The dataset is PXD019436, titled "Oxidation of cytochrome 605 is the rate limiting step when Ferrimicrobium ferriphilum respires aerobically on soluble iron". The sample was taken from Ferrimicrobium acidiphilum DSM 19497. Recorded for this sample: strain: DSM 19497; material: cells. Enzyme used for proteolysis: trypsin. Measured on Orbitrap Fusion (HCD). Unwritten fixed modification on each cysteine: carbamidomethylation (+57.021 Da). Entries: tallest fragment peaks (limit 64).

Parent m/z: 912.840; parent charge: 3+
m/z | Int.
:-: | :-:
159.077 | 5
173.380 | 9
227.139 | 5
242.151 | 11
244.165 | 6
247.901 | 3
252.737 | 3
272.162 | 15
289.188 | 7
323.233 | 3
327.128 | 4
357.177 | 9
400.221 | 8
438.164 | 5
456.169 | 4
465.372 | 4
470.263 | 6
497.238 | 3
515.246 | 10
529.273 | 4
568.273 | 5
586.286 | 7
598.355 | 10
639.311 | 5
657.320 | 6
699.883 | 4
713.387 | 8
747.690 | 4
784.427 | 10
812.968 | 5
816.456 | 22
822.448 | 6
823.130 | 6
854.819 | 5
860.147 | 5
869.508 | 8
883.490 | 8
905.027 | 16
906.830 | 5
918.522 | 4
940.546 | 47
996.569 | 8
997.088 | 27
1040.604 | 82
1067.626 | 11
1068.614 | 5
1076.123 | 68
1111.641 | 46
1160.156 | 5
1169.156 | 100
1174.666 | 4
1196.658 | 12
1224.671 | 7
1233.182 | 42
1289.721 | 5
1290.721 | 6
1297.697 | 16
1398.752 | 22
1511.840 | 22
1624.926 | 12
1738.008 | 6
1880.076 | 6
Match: SALQN[Deamidated]AASIAALLLTTEALVADKPEPK, 99%
Mods: deamidation on N5; Bonds covered: 23 of 26; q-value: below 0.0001; Protein match: Chaperonin GroEL (groEL2, A0A0D8FX83); Position in protein: 501-527; Protein's organism: Ferrimicrobium acidiphilum
Ion assignments: 244.17 (y2) | 470.26 (y4) | 598.36 (y5) | 713.39 (y6) | 784.43 (y7) | 883.49 (y8) | 996.57 (y9) | 1067.63 (y10) | 1196.66 (y11) | 1297.70 (y12) | 1398.75 (y13) | 699.88 (y13^2+) | 1511.84 (y14) | 1624.93 (y15) | 812.97 (y15^2+) | 1738.01 (y16) | 869.51 (y16^2+) | 905.03 (y17^2+) | 1880.08 (y18) | 940.55 (y18^2+) | 997.09 (y19^2+) | 1040.60 (y20^2+) | 1076.12 (y21^2+) | 1111.64 (y22^2+) | 1169.16 (y23^2+) | 1233.18 (y24^2+) | 1289.72 (y25^2+) | 159.08 (b2) | 272.16 (b3) | 400.22 (b4) | 515.25 (b5) | 586.29 (b6) | 657.32 (b7) | 227.14 (y2-NH3) | 1160.16 (y23-H2O^2+) | 1224.67 (y24-NH3^2+) | 497.24 (b5-H2O) | 568.27 (b6-H2O) | 639.31 (b7-H2O) | 906.83 (prec-H2O^3+) | 242.15 (internal-LQ) | 357.18 (internal-LQN[Deamidated])